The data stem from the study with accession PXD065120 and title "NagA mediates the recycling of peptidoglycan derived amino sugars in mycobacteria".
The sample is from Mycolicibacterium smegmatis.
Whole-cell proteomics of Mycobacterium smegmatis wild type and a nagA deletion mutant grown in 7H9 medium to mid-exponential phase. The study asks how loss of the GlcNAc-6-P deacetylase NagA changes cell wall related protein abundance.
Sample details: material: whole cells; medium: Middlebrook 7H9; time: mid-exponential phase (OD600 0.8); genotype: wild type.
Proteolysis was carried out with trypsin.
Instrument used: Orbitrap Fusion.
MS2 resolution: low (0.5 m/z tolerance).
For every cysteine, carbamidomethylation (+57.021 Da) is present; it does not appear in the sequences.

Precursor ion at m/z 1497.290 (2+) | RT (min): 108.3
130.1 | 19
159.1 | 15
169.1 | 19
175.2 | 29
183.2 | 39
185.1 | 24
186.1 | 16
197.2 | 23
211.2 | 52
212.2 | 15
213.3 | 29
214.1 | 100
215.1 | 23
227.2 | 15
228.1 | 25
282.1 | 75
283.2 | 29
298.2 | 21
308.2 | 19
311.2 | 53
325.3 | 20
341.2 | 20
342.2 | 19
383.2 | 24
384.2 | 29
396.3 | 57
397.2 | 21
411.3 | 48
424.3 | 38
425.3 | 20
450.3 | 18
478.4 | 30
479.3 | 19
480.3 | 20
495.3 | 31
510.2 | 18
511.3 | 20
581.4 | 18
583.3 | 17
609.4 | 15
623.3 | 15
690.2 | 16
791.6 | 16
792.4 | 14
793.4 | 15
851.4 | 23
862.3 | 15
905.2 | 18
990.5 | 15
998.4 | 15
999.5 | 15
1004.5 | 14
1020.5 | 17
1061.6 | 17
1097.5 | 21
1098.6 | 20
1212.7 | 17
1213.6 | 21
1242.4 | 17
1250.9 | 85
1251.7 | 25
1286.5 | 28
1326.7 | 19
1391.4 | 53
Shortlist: {"VNPLAPAELVIDHSVILDVFGNASAFER": 0.90}
Monoisotopic mass: 2992.5658 Da; Cleavages seen: 11 of 27; Protein match: Aconitate hydratase A (acnA, A0QX20); Location: 120-147; Organism: Mycolicibacterium smegmatis; Residues whose order the peaks leave open: V1-N2, P6-V10, I11-L17, G21-A23, S24-E27
Peak labels:
175.2 y1
197.2 b2-NH3
214.1 b2
311.2 b3
396.3 a4
424.3 b4
478.4 b5-NH3
495.3 b5
609.4 y5
851.4 y8
998.4 y9
1004.5 b10
1097.5 y10
1212.7 y11